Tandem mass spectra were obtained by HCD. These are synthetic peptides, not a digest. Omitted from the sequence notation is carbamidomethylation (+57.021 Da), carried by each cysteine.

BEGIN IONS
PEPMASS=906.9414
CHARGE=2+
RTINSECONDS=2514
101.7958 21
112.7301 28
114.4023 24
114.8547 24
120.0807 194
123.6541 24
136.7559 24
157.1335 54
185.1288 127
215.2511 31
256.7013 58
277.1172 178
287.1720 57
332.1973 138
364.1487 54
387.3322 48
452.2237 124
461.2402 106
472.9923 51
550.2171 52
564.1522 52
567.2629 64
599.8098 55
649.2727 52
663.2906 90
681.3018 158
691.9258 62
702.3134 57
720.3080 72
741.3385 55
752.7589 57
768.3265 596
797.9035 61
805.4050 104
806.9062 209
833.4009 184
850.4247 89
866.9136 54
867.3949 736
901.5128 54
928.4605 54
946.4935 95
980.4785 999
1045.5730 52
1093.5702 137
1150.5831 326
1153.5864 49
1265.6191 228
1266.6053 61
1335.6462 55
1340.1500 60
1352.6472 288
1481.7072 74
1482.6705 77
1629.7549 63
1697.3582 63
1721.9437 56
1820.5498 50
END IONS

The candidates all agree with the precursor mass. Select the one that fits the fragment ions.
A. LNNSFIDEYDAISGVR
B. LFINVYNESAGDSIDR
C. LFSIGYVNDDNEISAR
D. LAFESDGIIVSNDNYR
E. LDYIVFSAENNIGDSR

D; LAFESDGIIVSNDNYR. How many b and y ions does each candidate match? 1 for A, 1 for B, 0 for C, 20 for D and 1 for E.

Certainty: 99%
Peak labels: {"120.0807": "immonium F", "157.1335": "a2", "185.1288": "b2", "277.1172": "internal FE", "332.1973": "b3", "364.1487": "internal FES", "452.2237": "y3", "461.2402": "b4", "550.2171": "y4-NH3", "567.2629": "y4", "663.2906": "b6", "681.3018": "y5", "702.3134": "b7-H2O", "720.3080": "b7", "741.3385": "y13++", "768.3265": "y6", "805.4050": "a8", "833.4009": "b8", "867.3949": "y7", "928.4605": "b9-H2O", "946.4935": "b9", "980.4785": "y8", "1045.5730": "b10", "1093.5702": "y9", "1150.5831": "y10", "1265.6191": "y11", "1352.6472": "y12", "1481.7072": "y13"}